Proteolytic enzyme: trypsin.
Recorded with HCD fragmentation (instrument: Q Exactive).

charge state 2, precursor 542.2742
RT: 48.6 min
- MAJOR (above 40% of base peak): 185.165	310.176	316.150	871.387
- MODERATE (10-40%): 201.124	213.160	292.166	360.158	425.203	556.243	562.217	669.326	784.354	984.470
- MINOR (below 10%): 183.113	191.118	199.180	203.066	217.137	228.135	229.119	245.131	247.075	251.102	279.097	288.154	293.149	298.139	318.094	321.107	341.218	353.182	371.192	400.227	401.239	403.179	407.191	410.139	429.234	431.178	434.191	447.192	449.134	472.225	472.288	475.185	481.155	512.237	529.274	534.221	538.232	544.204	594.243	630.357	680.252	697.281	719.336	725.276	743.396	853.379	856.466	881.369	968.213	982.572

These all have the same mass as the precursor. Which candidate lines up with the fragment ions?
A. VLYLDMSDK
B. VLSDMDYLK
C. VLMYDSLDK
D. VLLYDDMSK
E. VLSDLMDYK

The answer is VLSDLMDYK, option E.

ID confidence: near certain
Peak assignments:
ion	m/z
int LS-H2O	183.113
a2	185.165
int LS	201.124
int SD	203.066
b2	213.160
int LM-CO	217.137
int DL	229.119
int LM	245.131
int MD	247.075
int DY-CO	251.102
int DY	279.097
y2-H2O	292.166
y2-NH3	293.149
int LSD-H2O	298.139
y2	310.176
int LSD	316.150
int DLM	360.158
y3-H2O	407.191
int MDY	410.139
y3	425.203
int LSDL	429.234
int SDLM	447.192
int DLMD	475.185
y4-H2O	538.232
y4	556.243
y5	669.326
y6	784.354
y7-H2O	853.379
y7	871.387
y8	984.470